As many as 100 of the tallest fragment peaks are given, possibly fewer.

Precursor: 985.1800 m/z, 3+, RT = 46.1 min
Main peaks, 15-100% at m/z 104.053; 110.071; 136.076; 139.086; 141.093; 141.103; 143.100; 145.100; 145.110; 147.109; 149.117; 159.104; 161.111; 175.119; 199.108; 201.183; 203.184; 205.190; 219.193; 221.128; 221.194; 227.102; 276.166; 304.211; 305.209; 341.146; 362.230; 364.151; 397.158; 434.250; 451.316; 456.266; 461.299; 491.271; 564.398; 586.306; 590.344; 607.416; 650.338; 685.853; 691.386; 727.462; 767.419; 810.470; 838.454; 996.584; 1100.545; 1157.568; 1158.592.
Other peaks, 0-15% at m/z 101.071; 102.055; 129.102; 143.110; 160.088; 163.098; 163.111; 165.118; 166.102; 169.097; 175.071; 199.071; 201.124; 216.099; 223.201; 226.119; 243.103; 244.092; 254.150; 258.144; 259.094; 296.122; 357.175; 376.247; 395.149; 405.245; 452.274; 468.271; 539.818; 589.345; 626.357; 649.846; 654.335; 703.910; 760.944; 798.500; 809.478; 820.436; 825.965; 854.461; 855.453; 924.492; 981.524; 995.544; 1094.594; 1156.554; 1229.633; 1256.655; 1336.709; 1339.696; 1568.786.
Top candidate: [+304.2054]-AIAVHDMEQAIMGTSLGVDMQK[+304.2054], 25%; or another sequence or form, 75%
Ion assignments: 101.071 Imm-Q; 102.055 Imm-E; 104.053 Imm-M; 110.071 Imm-H; 305.209 intact tag; 376.247 b1; 451.316 y1; 456.266 b6 2+; 491.271 y6 2+; 586.306 b8 2+; 650.338 b9 2+; 685.853 b10 2+; 981.524 y6; 1339.696 y10

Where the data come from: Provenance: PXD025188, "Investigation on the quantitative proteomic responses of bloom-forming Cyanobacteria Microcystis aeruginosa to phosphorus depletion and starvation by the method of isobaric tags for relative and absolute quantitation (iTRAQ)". The sample analysed here came from Microcystis aeruginosa. The sample: strain: FACHB-905; material: cells; medium: BG-11 with varied phosphorus; time: 7 days; mixed conditions: phosphorus 5.4 mg/L (2 replicates), 0.054 mg/L (3 replicates), 0 mg/L (3 replicates); fraction: SCX fraction 10. The peptides come from proteins digested with trypsin. The fragmentation method was HCD, and the measurements were made on Q Exactive HF.